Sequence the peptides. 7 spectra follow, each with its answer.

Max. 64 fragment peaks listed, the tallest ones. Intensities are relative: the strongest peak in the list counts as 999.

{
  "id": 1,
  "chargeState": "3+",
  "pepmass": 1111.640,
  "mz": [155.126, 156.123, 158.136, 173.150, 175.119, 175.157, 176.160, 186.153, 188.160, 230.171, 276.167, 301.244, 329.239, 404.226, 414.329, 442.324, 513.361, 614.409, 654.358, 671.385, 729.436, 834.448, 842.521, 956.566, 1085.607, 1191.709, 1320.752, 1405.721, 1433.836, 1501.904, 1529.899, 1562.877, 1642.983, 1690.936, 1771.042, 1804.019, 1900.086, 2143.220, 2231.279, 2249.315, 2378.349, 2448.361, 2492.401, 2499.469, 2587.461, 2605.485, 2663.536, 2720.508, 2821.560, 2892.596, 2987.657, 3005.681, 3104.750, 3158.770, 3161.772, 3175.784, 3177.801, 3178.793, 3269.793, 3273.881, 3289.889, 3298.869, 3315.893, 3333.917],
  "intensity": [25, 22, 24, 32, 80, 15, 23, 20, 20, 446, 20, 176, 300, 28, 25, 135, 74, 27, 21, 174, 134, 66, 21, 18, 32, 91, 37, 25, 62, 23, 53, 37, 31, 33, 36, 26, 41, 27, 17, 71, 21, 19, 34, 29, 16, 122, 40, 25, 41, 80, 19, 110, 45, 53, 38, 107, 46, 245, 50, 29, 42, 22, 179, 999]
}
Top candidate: (+229.16)-VIATDINESK(+229.16)LQELEK(+229.16)YPGIQTR
Confidence: 99%
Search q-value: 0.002
Fragment annotation: 175.119 (y1), 230.171 (whole tag), 276.167 (y2), 301.244 (a1), 329.239 (b1), 404.226 (y3), 414.329 (a2), 442.324 (b2), 513.361 (b3), 614.409 (b4), 654.358 (y6-NH3), 671.385 (y6), 729.436 (b5), 834.448 (y7), 842.521 (b6), 956.566 (b7), 1085.607 (b8), 1191.709 (y8), 1320.752 (y9), 1433.836 (y10), 1501.904 (a10), 1529.899 (b10), 1562.877 (y11), 1642.983 (b11), 1690.936 (y12), 1771.042 (b12), 1804.019 (y13), 1900.086 (b13), 2231.279 (y15-NH3), 2499.469 (b16), 2587.461 (y18-NH3), 2987.657 (y22-NH3)

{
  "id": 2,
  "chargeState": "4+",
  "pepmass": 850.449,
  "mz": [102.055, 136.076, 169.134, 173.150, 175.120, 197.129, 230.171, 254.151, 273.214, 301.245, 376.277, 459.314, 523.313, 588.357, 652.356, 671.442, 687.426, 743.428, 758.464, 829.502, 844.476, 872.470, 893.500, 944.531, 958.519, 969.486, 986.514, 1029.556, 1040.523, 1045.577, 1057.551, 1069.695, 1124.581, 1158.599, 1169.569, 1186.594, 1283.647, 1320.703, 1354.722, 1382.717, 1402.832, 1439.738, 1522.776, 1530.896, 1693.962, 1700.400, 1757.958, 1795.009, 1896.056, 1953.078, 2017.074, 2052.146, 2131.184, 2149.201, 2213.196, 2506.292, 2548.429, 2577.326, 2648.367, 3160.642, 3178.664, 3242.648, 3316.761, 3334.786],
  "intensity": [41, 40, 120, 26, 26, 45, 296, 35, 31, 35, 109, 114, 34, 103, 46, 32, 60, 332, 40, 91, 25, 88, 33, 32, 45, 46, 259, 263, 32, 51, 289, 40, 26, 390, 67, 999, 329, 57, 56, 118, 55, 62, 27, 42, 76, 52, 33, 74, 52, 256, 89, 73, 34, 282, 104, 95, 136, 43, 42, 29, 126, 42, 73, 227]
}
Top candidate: (+229.16)-LREDENAEPVGTTYQK(+229.16)TDAAVEM(+15.99)K(+229.16)
Confidence: 99%
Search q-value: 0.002
Fragment annotation: 102.055 (E immonium), 136.076 (Y immonium), 169.134 (int PV-CO), 197.129 (int PV), 230.171 (whole tag), 254.151 (int PVG), 376.277 (y1), 459.314 (y2-CH4SO), 523.313 (y2), 588.357 (y3-CH4SO), 652.356 (y3), 687.426 (y4-CH4SO), 743.428 (b4), 758.464 (y5-CH4SO), 829.502 (y6-CH4SO), 844.476 (a5), 872.470 (b5), 893.500 (y6), 944.531 (y7-CH4SO), 958.519 (a6), 969.486 (b6-NH3), 986.514 (b6), 1029.556 (a7), 1040.523 (b7-NH3), 1045.577 (y8-CH4SO), 1057.551 (b7), 1158.599 (a8), 1169.569 (b8-NH3), 1186.594 (b8), 1283.647 (b9), 1354.722 (a10), 1382.717 (b10), 1402.832 (y9-CH4SO), 1439.738 (b11), 1522.776 (b12-H2O), 1530.896 (y10-CH4SO), 1693.962 (y11-CH4SO), 1757.958 (y11), 1795.009 (y12-CH4SO), 1896.056 (y13-CH4SO), 1953.078 (y14-CH4SO), 2017.074 (y14), 2052.146 (y15-CH4SO), 2149.201 (y16-CH4SO), 2213.196 (y16), 2506.292 (b18), 2577.326 (b19), 2648.367 (b20)

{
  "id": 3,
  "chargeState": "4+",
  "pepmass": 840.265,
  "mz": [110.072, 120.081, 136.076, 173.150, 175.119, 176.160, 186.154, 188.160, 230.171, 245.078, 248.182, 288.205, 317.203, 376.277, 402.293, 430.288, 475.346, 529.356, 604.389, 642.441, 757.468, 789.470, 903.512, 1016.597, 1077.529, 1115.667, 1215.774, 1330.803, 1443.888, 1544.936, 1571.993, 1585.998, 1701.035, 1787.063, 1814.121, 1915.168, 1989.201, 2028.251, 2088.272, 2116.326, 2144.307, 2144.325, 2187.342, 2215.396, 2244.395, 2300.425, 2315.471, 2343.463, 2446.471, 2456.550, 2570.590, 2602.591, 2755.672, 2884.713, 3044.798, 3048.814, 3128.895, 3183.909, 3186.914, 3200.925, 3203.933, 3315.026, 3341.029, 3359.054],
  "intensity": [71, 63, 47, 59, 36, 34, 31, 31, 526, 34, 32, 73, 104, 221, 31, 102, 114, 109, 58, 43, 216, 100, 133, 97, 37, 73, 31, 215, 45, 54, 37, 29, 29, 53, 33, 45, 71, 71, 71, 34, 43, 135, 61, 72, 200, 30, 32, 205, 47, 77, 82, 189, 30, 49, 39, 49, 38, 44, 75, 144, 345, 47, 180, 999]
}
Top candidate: (+229.16)-SLVLDTK(+229.16)DLTIEK(+229.16)VVINGQEVK(+229.16)
Confidence: 99%
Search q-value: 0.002
Fragment annotation: 230.171 (whole tag), 317.203 (b1), 376.277 (y1), 402.293 (a2), 430.288 (b2), 475.346 (y2), 529.356 (b3), 604.389 (y3), 642.441 (b4), 757.468 (b5), 789.470 (y5), 903.512 (y6), 1016.597 (y7), 1115.667 (y8), 1215.774 (b7), 1330.803 (b8), 1443.888 (b9), 1544.936 (b10), 1571.993 (y10), 1701.035 (y11), 1787.063 (b12), 1814.121 (y12), 1915.168 (y13), 2028.251 (y14), 2116.326 (a13), 2144.307 (b13)

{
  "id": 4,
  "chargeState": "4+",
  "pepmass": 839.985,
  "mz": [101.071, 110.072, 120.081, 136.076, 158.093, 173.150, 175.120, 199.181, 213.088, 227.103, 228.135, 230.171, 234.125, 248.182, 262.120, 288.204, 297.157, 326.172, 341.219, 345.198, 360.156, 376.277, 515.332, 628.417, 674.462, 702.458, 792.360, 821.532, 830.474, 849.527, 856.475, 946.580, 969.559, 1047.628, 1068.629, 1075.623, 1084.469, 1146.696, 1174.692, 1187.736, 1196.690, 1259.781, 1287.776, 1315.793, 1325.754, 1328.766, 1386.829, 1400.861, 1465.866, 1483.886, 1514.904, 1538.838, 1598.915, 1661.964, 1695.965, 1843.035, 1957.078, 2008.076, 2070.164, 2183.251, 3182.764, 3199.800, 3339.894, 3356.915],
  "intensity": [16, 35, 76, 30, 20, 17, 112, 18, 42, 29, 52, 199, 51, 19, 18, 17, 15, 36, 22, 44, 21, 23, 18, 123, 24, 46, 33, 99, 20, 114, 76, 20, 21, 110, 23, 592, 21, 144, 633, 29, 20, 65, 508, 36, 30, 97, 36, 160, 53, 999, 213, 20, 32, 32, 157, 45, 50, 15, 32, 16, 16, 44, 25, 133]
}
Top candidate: (+229.16)-DK(+229.16)FPEVIINFPDPAQK(+229.16)SDIVQLR
Confidence: 99%
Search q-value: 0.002
Fragment annotation: 101.071 (Q immonium), 120.081 (F immonium), 158.093 (y1-NH3), 175.120 (y1), 213.088 (int PD), 227.103 (int PE), 228.135 (int IN), 230.171 (whole tag), 234.125 (int NF-CO), 262.120 (int NF), 288.204 (y2), 297.157 (int PAQ), 326.172 (int PEV), 341.219 (int IIN), 345.198 (b1), 360.156 (int FPD), 515.332 (y4), 628.417 (y5), 674.462 (a2), 702.458 (b2), 821.532 (a3), 830.474 (y7), 849.527 (b3), 856.475 (int PAQK(+229.16)SD), 946.580 (b4), 1047.628 (a5), 1075.623 (b5), 1146.696 (a6), 1174.692 (b6), 1187.736 (y8), 1259.781 (a7), 1287.776 (b7), 1315.793 (y9), 1386.829 (y10), 1400.861 (b8), 1465.866 (y11-H2O), 1483.886 (y11), 1514.904 (b9), 1598.915 (y12), 1661.964 (b10), 1695.965 (y13), 1843.035 (y14), 1957.078 (y15), 2070.164 (y16), 2183.251 (y17), 3356.915 (p)

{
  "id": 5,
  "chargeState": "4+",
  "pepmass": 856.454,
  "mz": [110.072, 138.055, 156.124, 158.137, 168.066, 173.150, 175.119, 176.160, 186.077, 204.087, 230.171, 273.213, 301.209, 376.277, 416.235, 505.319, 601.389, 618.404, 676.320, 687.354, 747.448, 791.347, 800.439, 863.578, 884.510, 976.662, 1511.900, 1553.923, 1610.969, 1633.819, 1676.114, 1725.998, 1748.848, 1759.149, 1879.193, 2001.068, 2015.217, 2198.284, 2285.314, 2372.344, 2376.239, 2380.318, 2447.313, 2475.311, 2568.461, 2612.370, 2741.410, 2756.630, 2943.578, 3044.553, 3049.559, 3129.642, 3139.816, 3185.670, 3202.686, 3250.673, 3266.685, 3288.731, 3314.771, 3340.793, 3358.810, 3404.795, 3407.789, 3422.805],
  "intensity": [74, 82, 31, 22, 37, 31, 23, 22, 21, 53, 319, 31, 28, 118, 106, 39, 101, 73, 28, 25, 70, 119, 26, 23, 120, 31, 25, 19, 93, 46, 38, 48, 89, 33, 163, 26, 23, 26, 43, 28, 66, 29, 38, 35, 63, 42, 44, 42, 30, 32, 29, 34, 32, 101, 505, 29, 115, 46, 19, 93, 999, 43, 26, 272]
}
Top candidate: (+229.16)-ADMEDLM(+15.99)SSK(+229.16)DDVGK(+229.16)NVHELEK(+229.16)
Confidence: 99%
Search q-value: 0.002
Fragment annotation: 110.072 (H immonium), 230.171 (whole tag), 273.213 (a1), 301.209 (b1), 376.277 (y1), 416.235 (b2), 505.319 (y2), 618.404 (y3), 676.320 (b4), 747.448 (y4), 791.347 (b5), 884.510 (y5), 1511.900 (y9), 1610.969 (y10), 1633.819 (b11-CH4SO), 1725.998 (y11), 1748.848 (b12-CH4SO), 2198.284 (y13), 2285.314 (y14), 2372.344 (y15), 2376.239 (b16-CH4SO), 2475.311 (b17-CH4SO), 2568.461 (y17-CH4SO), 2612.370 (b18-CH4SO), 2741.410 (b19-CH4SO), 2943.578 (y20-CH4SO), 3422.805 (p)

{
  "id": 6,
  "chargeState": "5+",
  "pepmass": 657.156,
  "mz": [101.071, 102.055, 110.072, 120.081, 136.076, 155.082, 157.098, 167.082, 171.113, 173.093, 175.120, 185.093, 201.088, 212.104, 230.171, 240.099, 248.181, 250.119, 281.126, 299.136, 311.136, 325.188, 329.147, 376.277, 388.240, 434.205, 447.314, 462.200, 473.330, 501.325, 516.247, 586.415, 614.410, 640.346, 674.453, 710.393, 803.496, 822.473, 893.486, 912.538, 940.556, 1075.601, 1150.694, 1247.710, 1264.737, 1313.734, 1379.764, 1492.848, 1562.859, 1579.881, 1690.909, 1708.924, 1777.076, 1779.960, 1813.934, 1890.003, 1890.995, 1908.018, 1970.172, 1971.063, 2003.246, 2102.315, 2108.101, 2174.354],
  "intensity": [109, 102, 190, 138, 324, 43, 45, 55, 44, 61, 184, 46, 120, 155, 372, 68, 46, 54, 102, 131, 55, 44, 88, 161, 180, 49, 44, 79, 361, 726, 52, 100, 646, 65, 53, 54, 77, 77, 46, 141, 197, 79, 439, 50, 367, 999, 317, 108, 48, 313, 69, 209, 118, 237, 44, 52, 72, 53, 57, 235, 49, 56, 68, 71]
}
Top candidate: (+229.16)-TGLIPSNYVAEQAESIDNPLHEAAK(+229.16)R
Confidence: 99%
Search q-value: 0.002
Fragment annotation: 101.071 (Q immonium), 102.055 (E immonium), 110.072 (H immonium), 136.076 (Y immonium), 157.098 (int PS-CO), 167.082 (int PS-H2O), 171.113 (int GL), 173.093 (int AE-CO), 175.120 (y1), 185.093 (int PS), 201.088 (int AE), 212.104 (int NP), 230.171 (whole tag), 281.126 (int PSN-H2O), 299.136 (int PSN), 311.136 (int AEQ-H2O), 325.188 (int NPL), 329.147 (int AEQ), 388.240 (b2), 462.200 (int PSNY), 473.330 (a3), 501.325 (b3), 586.415 (a4), 614.410 (b4), 674.453 (y4), 803.496 (y5), 912.538 (b7), 940.556 (y6), 1075.601 (b8), 1150.694 (y8), 1247.710 (y9-NH3), 1264.737 (y9), 1379.764 (y10), 1492.848 (y11), 1562.859 (y12-NH3), 1579.881 (y12), 1690.909 (y13-H2O), 1708.924 (y13), 1779.960 (y14), 1890.003 (y15-H2O), 1890.995 (y15-NH3), 1908.018 (y15), 2108.101 (y17)

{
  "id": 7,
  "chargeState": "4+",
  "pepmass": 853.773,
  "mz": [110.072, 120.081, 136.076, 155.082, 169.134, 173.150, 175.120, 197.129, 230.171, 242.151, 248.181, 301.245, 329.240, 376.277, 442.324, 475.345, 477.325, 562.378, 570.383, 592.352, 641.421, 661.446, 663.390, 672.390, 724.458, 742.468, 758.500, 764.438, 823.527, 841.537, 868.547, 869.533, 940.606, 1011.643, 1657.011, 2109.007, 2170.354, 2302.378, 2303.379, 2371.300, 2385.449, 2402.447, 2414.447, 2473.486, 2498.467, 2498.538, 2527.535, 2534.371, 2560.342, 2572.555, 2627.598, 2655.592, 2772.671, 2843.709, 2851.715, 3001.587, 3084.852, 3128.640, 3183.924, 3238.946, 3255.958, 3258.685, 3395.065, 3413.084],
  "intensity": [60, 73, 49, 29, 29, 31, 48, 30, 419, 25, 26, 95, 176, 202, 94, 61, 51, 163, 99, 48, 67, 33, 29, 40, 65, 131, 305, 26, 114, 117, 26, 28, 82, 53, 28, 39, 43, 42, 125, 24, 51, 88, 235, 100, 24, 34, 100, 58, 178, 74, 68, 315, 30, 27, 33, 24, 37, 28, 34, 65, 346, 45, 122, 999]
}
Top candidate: (+229.16)-VLQATVVAVGSGSK(+229.16)GK(+229.16)GGEIQPVSVK(+229.16)
Confidence: 99%
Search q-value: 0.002
Fragment annotation: 230.171 (whole tag), 301.245 (a1), 329.240 (b1), 376.277 (y1), 442.324 (b2), 475.345 (y2), 562.378 (y3), 570.383 (b3), 641.421 (b4), 661.446 (y4), 724.458 (b5-H2O), 742.468 (b5), 758.500 (y5), 823.527 (b6-H2O), 841.537 (b6), 868.547 (y6-H2O), 869.533 (y6-NH3), 940.606 (b7), 1011.643 (b8), 1657.011 (y12), 2170.354 (b16), 2302.378 (y17)

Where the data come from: The biological material was derived from Homo sapiens. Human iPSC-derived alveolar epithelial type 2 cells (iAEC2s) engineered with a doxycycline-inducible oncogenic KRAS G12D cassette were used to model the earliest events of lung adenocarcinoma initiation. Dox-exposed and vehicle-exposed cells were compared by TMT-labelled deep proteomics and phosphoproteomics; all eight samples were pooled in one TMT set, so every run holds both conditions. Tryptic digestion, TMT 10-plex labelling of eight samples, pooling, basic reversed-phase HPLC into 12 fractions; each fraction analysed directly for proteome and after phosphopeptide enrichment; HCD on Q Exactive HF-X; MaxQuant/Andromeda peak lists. Protease for the digest: trypsin. Which instrument? Q Exactive HF-X. Peaks come from MaxQuant's processed lists, in which most multiply charged fragments are given as 1+.